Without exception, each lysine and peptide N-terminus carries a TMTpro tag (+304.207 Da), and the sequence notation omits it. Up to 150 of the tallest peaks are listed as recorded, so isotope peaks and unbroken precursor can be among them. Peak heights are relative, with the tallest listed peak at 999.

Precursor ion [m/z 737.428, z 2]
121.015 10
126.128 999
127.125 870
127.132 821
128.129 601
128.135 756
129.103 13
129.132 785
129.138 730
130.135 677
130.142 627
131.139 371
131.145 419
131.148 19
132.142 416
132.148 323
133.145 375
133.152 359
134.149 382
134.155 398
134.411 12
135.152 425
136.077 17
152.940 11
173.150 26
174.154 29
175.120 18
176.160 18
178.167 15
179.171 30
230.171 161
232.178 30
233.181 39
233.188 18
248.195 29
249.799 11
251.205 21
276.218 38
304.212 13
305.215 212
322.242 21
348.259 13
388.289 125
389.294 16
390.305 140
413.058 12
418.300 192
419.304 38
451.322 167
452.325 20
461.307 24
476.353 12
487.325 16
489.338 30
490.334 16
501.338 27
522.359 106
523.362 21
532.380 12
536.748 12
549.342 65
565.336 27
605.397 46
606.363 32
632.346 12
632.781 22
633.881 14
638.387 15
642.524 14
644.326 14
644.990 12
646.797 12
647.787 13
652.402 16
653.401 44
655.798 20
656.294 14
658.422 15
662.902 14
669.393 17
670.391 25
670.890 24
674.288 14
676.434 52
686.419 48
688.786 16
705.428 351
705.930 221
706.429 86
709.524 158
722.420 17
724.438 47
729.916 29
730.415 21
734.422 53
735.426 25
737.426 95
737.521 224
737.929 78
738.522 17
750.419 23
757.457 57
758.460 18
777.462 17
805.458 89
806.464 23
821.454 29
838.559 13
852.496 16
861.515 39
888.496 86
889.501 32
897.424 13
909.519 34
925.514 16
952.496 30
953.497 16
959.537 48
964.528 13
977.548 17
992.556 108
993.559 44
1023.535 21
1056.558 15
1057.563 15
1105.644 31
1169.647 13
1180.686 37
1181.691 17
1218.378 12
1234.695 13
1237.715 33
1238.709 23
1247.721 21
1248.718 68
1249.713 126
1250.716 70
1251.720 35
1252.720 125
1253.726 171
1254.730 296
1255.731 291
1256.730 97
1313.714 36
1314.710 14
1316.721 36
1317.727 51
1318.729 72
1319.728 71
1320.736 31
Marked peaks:
- 451.322: y1
- 522.359: y2
- 669.393: y3
- 925.514: y6
- 1056.558: y7
- 418.300: b1
- 549.342: b2
- 606.363: b3
- 734.422: b4
- 805.458: b5
- 952.496: b6
- 1023.535: b7
- 605.397: y3-CH4SO
- 676.434: y4-CH4SO
- 722.420: y4-H2O
- 861.515: y6-CH4SO
- 992.556: y7-CH4SO
- 888.496: b6-CH4SO
- 959.537: b7-CH4SO
- 390.305: a1
- 706.429: a4
- 777.462: a5
- 705.428: precursor-CH4SO(2+)
- 737.426: precursor(2+)
- 305.215: cleaved tag
- 126.128: reporter
- 127.125: reporter
- 127.132: reporter
- 128.129: reporter
- 128.135: reporter
- 129.132: reporter
- 129.138: reporter
- 130.135: reporter
- 130.142: reporter
- 131.139: reporter
- 131.145: reporter
- 131.148: reporter
- 132.142: reporter
- 132.148: reporter
- 133.145: reporter
- 133.152: reporter
- 134.149: reporter
- 134.155: reporter
- 135.152: reporter
- 419.304: b1 iso1
- 452.325: y1 iso1
- 523.362: y2 iso1
- 705.930: precursor-CH4SO(2+) iso1
- 735.426: b4 iso1
- 737.929: precursor(2+) iso1
- 806.464: b5 iso1
- 889.501: b6-CH4SO iso1
- 953.497: b6 iso1
- 993.559: y7-CH4SO iso1
- 1057.563: y7 iso1
Possible identities:
  LMGQAM[Oxidation]AK	about even
  LM[Oxidation]GQAMAK	less likely
Species: Mus musculus
Measured neutral mass: 1472.841 Da

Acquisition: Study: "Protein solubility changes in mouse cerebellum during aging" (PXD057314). The sample was taken from Mus musculus. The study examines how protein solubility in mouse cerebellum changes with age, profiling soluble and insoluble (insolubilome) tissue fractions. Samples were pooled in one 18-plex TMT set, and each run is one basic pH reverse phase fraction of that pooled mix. Sample details: run type: fraction series; material: cerebellum; fraction: 30. The proteins were cleaved with trypsin. Acquisition details: instrument Orbitrap Exploris 480, fragmentation HCD.